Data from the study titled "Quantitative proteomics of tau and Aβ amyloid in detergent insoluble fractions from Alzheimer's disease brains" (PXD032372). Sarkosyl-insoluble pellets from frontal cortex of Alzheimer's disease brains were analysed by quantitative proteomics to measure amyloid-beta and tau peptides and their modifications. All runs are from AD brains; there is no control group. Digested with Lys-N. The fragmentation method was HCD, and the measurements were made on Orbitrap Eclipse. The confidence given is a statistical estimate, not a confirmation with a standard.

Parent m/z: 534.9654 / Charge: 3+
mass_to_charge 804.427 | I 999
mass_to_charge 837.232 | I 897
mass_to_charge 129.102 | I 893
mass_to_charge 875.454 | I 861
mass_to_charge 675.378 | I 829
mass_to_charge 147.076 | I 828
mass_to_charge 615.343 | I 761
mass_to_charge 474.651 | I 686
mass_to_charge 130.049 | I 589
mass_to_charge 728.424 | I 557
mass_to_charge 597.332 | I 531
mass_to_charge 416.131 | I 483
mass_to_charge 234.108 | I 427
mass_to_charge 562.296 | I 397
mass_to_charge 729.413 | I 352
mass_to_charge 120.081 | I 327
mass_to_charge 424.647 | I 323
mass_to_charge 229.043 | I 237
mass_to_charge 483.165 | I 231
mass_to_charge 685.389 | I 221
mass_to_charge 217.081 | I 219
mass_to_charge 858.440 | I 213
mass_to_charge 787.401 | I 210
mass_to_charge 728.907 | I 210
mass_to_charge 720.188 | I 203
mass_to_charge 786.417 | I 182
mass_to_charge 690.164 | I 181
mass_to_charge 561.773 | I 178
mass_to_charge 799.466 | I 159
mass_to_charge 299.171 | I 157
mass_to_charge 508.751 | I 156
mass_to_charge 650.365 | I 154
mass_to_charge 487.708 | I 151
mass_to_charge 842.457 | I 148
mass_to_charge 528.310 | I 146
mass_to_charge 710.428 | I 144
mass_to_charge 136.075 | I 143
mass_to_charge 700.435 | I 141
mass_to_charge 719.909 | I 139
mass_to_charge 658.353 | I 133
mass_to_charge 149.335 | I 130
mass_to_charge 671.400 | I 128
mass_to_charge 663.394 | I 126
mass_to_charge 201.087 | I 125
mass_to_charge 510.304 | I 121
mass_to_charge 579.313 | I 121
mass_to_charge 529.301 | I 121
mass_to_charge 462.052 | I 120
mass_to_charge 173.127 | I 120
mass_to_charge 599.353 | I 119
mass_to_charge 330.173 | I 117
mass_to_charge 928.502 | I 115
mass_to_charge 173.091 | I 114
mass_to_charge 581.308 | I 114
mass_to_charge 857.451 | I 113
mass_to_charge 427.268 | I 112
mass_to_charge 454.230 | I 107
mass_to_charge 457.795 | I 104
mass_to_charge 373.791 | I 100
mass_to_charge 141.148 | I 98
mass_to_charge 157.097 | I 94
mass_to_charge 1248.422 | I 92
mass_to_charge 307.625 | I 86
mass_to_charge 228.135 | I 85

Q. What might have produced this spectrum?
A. {"KNLATSLAELRTASQ": "99%"}

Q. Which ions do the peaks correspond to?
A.
m/z 130.049: y1-NH3
m/z 147.076: y1
m/z 173.091: int AT
m/z 201.087: int AE
m/z 217.081: y2-NH3
m/z 228.135: int NL
m/z 234.108: y2
m/z 299.171: b6-H2O++
m/z 427.268: b4
m/z 510.304: b5-H2O
m/z 528.310: b5
m/z 562.296: y5
m/z 597.332: b6-H2O
m/z 599.353: b11++
m/z 615.343: b6
m/z 658.353: y6-NH3
m/z 675.378: y6
m/z 685.389: b13++
m/z 700.435: a7
m/z 710.428: b7-H2O
m/z 719.909: b14-H2O++
m/z 728.424: b7
m/z 728.907: b14++
m/z 729.413: b14++ isotope
m/z 786.417: y7-H2O
m/z 787.401: y7-NH3
m/z 799.466: b8
m/z 804.427: y7
m/z 857.451: y8-H2O
m/z 858.440: y8-NH3
m/z 875.454: y8
m/z 928.502: b9